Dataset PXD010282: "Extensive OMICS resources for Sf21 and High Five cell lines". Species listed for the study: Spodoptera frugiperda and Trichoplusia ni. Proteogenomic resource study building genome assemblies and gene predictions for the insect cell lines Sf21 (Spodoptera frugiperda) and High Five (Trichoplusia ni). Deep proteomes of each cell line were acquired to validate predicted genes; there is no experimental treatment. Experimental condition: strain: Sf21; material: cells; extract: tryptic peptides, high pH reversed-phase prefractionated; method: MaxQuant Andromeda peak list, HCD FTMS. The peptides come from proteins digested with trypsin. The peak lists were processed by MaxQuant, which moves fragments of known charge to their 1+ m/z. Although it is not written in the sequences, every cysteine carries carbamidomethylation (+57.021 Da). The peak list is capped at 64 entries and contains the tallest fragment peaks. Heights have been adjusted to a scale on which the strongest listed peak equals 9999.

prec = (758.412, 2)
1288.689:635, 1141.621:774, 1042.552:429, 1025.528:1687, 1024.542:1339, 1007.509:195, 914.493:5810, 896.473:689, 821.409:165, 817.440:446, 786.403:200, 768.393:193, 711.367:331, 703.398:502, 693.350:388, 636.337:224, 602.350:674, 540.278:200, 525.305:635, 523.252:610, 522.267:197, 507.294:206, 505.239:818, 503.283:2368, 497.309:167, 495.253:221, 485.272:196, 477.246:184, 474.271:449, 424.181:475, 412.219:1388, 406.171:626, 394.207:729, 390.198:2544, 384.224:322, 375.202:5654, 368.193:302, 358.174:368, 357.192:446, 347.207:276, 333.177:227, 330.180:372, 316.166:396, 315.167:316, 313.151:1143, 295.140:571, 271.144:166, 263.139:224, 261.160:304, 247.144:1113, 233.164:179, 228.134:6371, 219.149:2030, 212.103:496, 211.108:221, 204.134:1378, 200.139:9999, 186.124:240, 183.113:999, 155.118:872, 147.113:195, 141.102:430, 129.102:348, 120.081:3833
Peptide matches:
- NIFVQPNTVIGEGK (0.99)
Monoisotopic mass: 1514.8093 Da
Matched intensity: 84%
Neutral mass: 1514.809 Da
Peak labels:
1288.689:635 = y(12), 1141.621:774 = y(11), 1042.552:429 = y(10), 1025.528:1687 = y(10)-17, 1024.542:1339 = y(10)-18, 1007.509:195 = ?, 914.493:5810 = y(9), 896.473:689 = ?, 821.409:165 = ?, 817.440:446 = y(8), 786.403:200 = ?, 768.393:193 = ?, 711.367:331 = ?, 703.398:502 = y(7), 693.350:388 = ?, 636.337:224 = y(12)-17^2, 602.350:674 = y(6), 540.278:200 = ?, 525.305:635 = internal-PNTVI, 523.252:610 = ?, 522.267:197 = ?, 507.294:206 = ?, 505.239:818 = ?, 503.283:2368 = y(5), 497.309:167 = ?, 495.253:221 = ?, 485.272:196 = y(5)-18, 477.246:184 = ?, 474.271:449 = b(4), 424.181:475 = ?, 412.219:1388 = internal-PNTV, 406.171:626 = ?, 394.207:729 = ?, 390.198:2544 = y(4), 384.224:322 = ?, 375.202:5654 = b(3), 368.193:302 = ?, 358.174:368 = b(3)-17, 357.192:446 = b(3)-18, 347.207:276 = a(3), 333.177:227 = y(3), 330.180:372 = ?, 316.166:396 = ?, 315.167:316 = y(3)-18, 313.151:1143 = internal-PNT, 295.140:571 = internal-PNT-18, 271.144:166 = ?, 263.139:224 = ?, 261.160:304 = internal-IF, 247.144:1113 = internal-FV, 233.164:179 = internal-IF-28, 228.134:6371 = b(2), 219.149:2030 = internal-FV-28, 212.103:496 = internal-PN, 211.108:221 = b(2)-17, 204.134:1378 = y(2), 200.139:9999 = a(2), 186.124:240 = y(2)-18, 183.113:999 = ?, 155.118:872 = ?, 147.113:195 = y(1), 141.102:430 = ?, 129.102:348 = y(1)-18, 120.081:3833 = Imm-F